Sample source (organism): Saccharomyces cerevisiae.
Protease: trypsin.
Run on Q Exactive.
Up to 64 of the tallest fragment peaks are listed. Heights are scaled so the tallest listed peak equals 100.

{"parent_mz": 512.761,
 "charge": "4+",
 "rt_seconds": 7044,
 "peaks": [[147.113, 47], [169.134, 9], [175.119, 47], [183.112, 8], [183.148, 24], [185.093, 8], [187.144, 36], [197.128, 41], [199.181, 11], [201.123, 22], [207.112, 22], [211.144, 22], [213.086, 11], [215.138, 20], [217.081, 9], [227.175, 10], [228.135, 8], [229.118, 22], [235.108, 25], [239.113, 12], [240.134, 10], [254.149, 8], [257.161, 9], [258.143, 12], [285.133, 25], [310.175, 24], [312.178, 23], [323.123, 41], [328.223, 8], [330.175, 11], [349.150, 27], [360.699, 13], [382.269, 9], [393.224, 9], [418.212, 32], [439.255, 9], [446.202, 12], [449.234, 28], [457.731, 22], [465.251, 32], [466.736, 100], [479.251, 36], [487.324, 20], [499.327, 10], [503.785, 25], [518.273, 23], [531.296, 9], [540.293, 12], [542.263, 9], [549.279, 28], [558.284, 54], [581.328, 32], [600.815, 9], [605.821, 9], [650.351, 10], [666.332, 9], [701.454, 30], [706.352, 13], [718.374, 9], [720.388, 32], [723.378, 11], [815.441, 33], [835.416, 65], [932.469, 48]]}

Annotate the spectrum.
y1 at 175.119, y2 at 312.178, y3 at 449.234, y6 at 720.388, y6²⁺ at 360.699, y7 at 835.416, y7²⁺ at 418.212, y8 at 932.469, y8²⁺ at 466.736, b2 at 235.108, b3 at 349.150, b4 at 446.202, y8-H2O²⁺ at 457.731, b5-NH3 at 542.263, a2 at 207.112, internal PLLD at 439.255

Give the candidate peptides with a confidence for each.
YANPLLDTLDPN(deam)GTIHHR, 0.99

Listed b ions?
b2, b3 and b4.

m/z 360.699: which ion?
m/z 360.699 is identified as y6²⁺, representing the last 6 residues (GTIHHR), charge 2+.